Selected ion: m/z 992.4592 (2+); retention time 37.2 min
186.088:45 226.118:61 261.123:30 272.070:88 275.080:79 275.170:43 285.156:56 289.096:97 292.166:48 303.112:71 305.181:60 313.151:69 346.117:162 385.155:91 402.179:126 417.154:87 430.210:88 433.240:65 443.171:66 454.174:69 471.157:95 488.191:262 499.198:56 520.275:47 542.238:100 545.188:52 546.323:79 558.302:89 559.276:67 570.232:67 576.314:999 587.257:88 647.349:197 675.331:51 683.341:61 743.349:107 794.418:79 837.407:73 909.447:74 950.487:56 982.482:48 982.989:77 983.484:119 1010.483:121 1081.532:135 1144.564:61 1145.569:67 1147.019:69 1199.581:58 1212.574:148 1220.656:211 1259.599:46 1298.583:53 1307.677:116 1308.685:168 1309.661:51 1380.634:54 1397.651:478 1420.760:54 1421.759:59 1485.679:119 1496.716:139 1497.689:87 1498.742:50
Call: AAC[Carbamidomethyl]NAVGQMATDFAPGFQK [confident]
PTMs: carbamidomethylation on C3
Calculated mass: 1982.8979 Da
Precursor error: +3.0 ppm
Backbone bonds with an ion: 12 of 18
Protein match: Importin-5 (IPO5, O00410)
Organism: Homo sapiens
Neutral mass: 1982.904 Da
Order taken from the database: A1-C3, G7-Q8, P15-F17, Q18-K19
Marked peaks: [(576.314, "y5"), (1397.651, "y13"), (488.191, "b5"), (647.349, "y6"), (346.117, "int AC[Carbamidomethyl]N"), (1212.574, "y11"), (1496.716, "y14"), (1081.532, "y10"), (1010.483, "y9"), (430.210, "int PGFQ"), (587.257, "b6"), (417.154, "b4"), (794.418, "y7"), (275.080, "int C[Carbamidomethyl]N"), (909.447, "y8"), (303.112, "b3"), (570.232, "b6-NH3"), (226.118, "int APG"), (285.156, "int NAV"), (1380.634, "y13-NH3"), (186.088, "int NA"), (275.170, "y2")]

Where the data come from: Sample species: Homo sapiens. Conditions of this sample: run type: fraction series; strain: Hep3B; material: cells; health: hepatocellular carcinoma; method: Q Exactive, data-dependent LC-MS/MS; fraction: fraction 9. Fragmented by HCD.